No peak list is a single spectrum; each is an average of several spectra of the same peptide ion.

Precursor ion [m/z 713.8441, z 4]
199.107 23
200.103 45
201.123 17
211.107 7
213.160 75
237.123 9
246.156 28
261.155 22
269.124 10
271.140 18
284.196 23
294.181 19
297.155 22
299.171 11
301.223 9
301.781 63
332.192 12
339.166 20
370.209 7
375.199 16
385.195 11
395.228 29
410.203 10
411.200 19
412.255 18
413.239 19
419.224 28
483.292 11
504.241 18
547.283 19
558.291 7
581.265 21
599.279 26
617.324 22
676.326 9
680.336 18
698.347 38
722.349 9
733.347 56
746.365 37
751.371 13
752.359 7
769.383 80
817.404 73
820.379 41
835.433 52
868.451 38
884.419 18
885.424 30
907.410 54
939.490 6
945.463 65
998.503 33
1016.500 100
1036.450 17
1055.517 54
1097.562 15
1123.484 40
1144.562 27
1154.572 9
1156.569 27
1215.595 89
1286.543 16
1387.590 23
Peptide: PAQNSTVAVASQPTITYSESSGEQSANK
Posterior probability: 99%
Chemical formula: C118H190N34O48
Intensity explained: 36%
Bond coverage: 20 of 27
Annotation: y2 (261.155); y3 (332.192); y4 (419.224); y5 (547.283); y6 (676.326); y7 (733.347); y8 (820.379); y9 (907.410); y10 (1036.450); y11 (1123.484); y12 (1286.543); y13 (1387.590); b3 (297.155); b4 (411.200); b6 (599.279); b7 (698.347); b8 (769.383); b9 (868.451); b10 (939.490); b12 (1154.572); b6-H2O (581.265); b7-H2O (680.336); b8-H2O (751.371); b8-NH3 (752.359); internal PTIT (413.239)

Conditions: The specimen is from Escherichia coli. Spectra were acquired by HCD fragmentation.